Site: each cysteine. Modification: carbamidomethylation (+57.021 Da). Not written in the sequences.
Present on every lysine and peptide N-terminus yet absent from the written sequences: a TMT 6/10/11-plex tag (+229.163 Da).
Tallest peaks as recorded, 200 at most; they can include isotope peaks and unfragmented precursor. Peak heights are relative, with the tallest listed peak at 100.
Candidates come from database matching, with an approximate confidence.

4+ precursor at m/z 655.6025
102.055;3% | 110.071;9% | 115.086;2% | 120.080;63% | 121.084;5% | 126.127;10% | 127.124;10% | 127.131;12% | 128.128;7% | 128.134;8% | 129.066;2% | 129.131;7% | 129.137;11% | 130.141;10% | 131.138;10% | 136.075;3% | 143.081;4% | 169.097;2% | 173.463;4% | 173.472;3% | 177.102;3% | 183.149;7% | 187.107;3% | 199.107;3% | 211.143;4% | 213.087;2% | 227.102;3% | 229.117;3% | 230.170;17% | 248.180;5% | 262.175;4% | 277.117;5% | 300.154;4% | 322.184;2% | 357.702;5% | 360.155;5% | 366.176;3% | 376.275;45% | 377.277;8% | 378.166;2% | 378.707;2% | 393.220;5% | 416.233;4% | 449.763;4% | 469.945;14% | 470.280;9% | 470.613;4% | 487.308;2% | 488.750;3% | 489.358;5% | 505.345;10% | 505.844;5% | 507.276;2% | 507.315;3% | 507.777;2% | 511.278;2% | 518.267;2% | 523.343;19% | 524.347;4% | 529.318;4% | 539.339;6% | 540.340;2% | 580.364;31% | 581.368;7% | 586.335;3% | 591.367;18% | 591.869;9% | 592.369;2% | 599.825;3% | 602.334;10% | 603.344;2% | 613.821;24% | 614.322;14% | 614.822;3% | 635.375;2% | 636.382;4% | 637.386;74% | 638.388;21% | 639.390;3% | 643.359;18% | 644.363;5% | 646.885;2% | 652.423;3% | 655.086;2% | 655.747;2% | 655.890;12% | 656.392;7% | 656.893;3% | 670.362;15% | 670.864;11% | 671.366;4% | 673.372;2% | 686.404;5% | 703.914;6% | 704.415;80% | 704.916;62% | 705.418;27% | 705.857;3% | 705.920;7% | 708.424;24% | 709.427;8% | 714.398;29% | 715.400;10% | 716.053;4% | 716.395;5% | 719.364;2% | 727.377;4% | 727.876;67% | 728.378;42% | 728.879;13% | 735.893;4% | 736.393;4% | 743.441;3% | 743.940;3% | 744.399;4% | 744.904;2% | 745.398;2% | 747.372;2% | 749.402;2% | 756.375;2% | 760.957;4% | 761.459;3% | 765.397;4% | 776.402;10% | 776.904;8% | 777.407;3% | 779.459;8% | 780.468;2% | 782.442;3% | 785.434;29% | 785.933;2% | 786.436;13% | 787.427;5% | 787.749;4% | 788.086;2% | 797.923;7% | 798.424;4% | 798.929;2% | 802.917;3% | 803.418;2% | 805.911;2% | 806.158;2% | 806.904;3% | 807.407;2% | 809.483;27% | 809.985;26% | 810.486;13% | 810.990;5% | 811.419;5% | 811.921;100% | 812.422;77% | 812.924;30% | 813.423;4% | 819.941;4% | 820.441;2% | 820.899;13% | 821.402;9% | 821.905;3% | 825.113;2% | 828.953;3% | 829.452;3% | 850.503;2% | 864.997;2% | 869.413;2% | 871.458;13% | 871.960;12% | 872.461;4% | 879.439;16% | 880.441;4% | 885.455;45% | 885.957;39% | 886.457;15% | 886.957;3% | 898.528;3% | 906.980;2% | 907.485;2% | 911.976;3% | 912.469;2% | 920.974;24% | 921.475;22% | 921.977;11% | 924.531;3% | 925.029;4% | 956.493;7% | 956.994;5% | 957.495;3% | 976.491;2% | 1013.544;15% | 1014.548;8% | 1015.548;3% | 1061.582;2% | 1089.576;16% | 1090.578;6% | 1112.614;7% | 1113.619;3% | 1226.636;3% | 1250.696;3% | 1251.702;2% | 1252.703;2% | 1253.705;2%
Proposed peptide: LSGDYNPLHIDPAFAAAGGFK
Assignment confidence: firm
Modified residues: only the fixed ones
Calculated monoisotopic mass: 2618.3899 Da
Precursor mass error: -3.4 ppm
Explained intensity: 59%
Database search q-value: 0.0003
Taxon: Chaetomium thermophilum
Residues whose order the peaks leave open: L1-G3
Peak assignments:
- immonium H, 110.071
- int AA-CO, 115.086
- immonium F, 120.080
- immonium F iso1, 121.084
- reporter, 126.127
- reporter, 127.124
- reporter, 127.131
- reporter, 128.128
- reporter, 128.134
- int AG, 129.066
- reporter, 129.131
- reporter, 129.137
- reporter, 130.141
- reporter, 131.138
- immonium Y, 136.075
- int AA, 143.081
- int PA, 169.097
- int PL-CO, 183.149
- int PL, 211.143
- int DP, 213.087
- int ID, 229.117
- intact tag, 230.170
- y2++, 262.175
- int HID, 366.176
- y1, 376.275
- y1 iso1, 377.277
- b3, 487.308
- y2, 523.343
- y2 iso1, 524.347
- y3, 580.364
- y3 iso1, 581.368
- b4, 602.334
- b9++, 613.821
- b9++ iso1, 614.322
- b9++ iso2, 614.822
- y4, 637.386
- y4 iso1, 638.388
- y4 iso2, 639.390
- b10++, 670.362
- b10++ iso1, 670.864
- b10++ iso2, 671.366
- y5, 708.424
- y5 iso1, 709.427
- b11-NH3++, 719.364
- b11++, 727.876
- b11++ iso1, 728.378
- b11++ iso2, 728.879
- b5, 765.397
- b12++, 776.402
- b12++ iso1, 776.904
- b12++ iso2, 777.407
- y6, 779.459
- y6 iso1, 780.468
- b13-H2O++, 802.917
- b13-H2O++ iso1, 803.418
- b13++, 811.921
- b13++ iso1, 812.422
- b13++ iso2, 812.924
- b13++ iso3, 813.423
- y7, 850.503
- b6, 879.439
- b6 iso1, 880.441
- b14++, 885.455
- b14++ iso1, 885.957
- b14++ iso2, 886.457
- b14++ iso3, 886.957
- b15-H2O++, 911.976
- b15++, 920.974
- b15++ iso1, 921.475
- b15++ iso2, 921.977
- b16++, 956.493
- b16++ iso1, 956.994
- b16++ iso2, 957.495
- b7, 976.491
- a8, 1061.582
- b8, 1089.576
- b8 iso1, 1090.578
- b9, 1226.636

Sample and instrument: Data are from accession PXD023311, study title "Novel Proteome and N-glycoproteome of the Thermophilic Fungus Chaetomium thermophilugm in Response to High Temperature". Species sampled: Thermochaetoides thermophila. The sample: strain: CGMCC 3.17990; material: mycelium; medium: CCM medium; time: 3 days growth; temperature: 30, 50 and 55 °C mixed in one TMT set; fraction: 13. Proteolysis: trypsin. Note that the data were acquired on Q Exactive Plus with HCD fragmentation.